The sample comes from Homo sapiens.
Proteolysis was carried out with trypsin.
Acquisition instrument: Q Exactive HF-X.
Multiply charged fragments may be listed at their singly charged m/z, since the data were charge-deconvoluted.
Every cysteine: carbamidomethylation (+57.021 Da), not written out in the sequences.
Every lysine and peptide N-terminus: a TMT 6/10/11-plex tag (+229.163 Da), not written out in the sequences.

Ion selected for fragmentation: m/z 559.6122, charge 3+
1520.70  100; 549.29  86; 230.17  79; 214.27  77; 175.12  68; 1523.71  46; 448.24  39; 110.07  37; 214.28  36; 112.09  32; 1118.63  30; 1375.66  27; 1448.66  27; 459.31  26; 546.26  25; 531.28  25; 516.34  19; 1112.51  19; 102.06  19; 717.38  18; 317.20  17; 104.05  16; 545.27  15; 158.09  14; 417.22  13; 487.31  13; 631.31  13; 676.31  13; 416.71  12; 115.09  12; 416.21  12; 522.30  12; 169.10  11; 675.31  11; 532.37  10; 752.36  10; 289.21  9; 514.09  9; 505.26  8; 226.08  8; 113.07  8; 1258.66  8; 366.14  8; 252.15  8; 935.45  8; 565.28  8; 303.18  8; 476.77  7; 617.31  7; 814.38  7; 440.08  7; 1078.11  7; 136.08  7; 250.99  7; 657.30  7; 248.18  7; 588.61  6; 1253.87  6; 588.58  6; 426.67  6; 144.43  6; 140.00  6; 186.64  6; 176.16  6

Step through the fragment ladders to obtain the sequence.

The neutral mass of the precursor (m/z 559.6122, 3+) is 1675.815 Da.

Reading from the C-terminal end, the y series starts at water plus a proton (19.018):
y1 175.12: +156.10 = R
y2 303.18: +128.06 = Q
y3 417.22: +114.04 = N
y4 546.26: +129.04 = E
y5 675.31: +129.05 = E
End of the y ladder to MH+: 1001.51 = a gap that this step does not resolve

b series (read from the N-terminus; start 1.007, a proton):
b1 317.20: +316.19 = S with the terminal +229.16
b2 448.24: +131.04 = M
b3 549.29: +101.05 = T
b5 717.38: +168.09 = a gap (could be A + P, in either order)

b 717.38 plus y 675.31 differs from the neutral mass plus two protons by 285.14 = a gap (could be E + R, or V + W, in either order)

So far the sequence reads SMT[gap 168.09][gap 285.14]EENQR, with masses in place of the unread parts.

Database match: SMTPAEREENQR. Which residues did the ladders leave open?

168.09: PA, 168.090 by calculation
285.14: ER, 285.144 by calculation
Total: 1675.815 Da calculated, 1675.815 Da from the precursor.

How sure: 99%
Peaks accounted for:
102.06	immonium E
104.05	immonium M
112.09	immonium R-NH3
158.09	y1-NH3
175.12	y1
230.17	intact tag
289.21	a1
303.18	y2
317.20	b1
416.21	y6 2+
416.71	y6 2+ M+1
417.22	y3
448.24	b2
531.28	b3-H2O
546.26	y4
549.29	b3
657.30	y5-H2O
675.31	y5
717.38	b5
814.38	y6-NH3